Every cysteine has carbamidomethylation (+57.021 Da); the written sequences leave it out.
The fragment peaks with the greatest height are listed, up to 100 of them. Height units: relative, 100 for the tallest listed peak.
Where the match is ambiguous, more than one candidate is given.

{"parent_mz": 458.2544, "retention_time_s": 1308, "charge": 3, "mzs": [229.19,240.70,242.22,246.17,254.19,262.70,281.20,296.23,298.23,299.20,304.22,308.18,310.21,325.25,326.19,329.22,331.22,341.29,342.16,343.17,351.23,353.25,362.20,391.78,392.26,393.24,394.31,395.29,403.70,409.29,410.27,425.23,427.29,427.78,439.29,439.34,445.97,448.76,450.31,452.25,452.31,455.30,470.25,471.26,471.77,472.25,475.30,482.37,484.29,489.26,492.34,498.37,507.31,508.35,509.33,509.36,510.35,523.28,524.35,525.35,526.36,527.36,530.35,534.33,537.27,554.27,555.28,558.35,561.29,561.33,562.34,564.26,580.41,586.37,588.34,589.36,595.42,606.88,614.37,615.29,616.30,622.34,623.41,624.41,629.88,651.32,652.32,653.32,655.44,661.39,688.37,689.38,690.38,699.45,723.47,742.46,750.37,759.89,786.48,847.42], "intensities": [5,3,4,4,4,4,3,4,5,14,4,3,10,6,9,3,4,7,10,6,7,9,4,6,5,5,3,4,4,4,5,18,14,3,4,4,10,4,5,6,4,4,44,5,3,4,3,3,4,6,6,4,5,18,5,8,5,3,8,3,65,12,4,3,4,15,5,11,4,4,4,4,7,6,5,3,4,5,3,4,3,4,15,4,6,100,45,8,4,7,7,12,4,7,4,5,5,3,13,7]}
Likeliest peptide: NALKVPVPEDKY (almost certain, 99%)
Modified residues: none
Molecular formula: C63H101N15O19
Mass error: +1.1 ppm
Explained intensity: 44%
Backbone bonds with an ion: 8 of 11
Species: Homo sapiens
Order not shown by the fragments: N1-L3, K11-Y12
Ion assignments:
- y2 +KY, 310.21
- y3 +D, 425.23
- y4 +E, 554.27
- y5 +P, 651.32
- y5^2, 326.19
- y6 +V, 750.37
- y7 +P, 847.42
- b3 +NAL, 299.20
- b4 +K, 427.29
- b5 +V, 526.36
- b6 +P, 623.41
- b5-H2O, 508.35
- b5+i, 527.36
- y4+i, 555.28
- b6+i, 624.41
- y5+i, 652.32

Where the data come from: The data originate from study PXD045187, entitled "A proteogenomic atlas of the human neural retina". Taxonomy: Homo sapiens. Experimental condition: material: neural retina; clinical group: healthy (no visual impairment). Protein digestion was performed with chymotrypsin. Data acquired on timsTOF Pro 2. Fragment masses are of low resolution, good to about 0.5 m/z.